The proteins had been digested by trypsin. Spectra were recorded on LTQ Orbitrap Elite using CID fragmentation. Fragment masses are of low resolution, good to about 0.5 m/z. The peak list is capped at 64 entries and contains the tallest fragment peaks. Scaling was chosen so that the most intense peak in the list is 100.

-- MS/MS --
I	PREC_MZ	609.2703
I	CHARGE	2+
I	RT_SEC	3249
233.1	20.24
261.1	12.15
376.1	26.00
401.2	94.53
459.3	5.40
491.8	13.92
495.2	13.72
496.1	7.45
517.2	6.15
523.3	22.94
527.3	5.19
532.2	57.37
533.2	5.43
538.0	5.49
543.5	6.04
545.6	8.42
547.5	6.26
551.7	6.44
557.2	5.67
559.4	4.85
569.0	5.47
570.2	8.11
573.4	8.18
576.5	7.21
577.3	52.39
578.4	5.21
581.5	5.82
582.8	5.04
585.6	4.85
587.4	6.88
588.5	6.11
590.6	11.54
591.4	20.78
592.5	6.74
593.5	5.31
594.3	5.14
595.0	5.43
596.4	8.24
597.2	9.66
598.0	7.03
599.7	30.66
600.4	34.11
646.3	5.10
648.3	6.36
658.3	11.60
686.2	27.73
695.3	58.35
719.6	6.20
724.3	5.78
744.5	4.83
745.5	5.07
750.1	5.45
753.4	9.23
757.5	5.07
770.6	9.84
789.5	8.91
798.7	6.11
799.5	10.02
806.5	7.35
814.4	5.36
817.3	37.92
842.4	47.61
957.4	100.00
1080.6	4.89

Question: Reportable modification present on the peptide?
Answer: Yep: oxidation on M1.

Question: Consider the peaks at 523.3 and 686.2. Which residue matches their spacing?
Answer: Observed 162.9, residue mass 163.1, matched to tyrosine (Y).

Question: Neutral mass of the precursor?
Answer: With 1.00728 as the proton mass, (m/z − 1.00728) × 2 = 1216.526 Da.

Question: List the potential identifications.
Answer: M[Oxidation]IDFYMPER, 99%

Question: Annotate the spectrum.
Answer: y7 (957.4), y3 (401.2), y5 (695.3), y4 (532.2), y6 (842.4), b6 (817.3), prec-H2O++ (600.4), b5 (686.2), b3 (376.1), b4 (523.3), a2 (233.1), a4 (495.2), b2 (261.1), a5 (658.3), y4 13C (533.2)

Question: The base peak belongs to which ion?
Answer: The identity of the m/z 957.4 peak is y7: the last 7 residues (DFYMPER), charge 1+.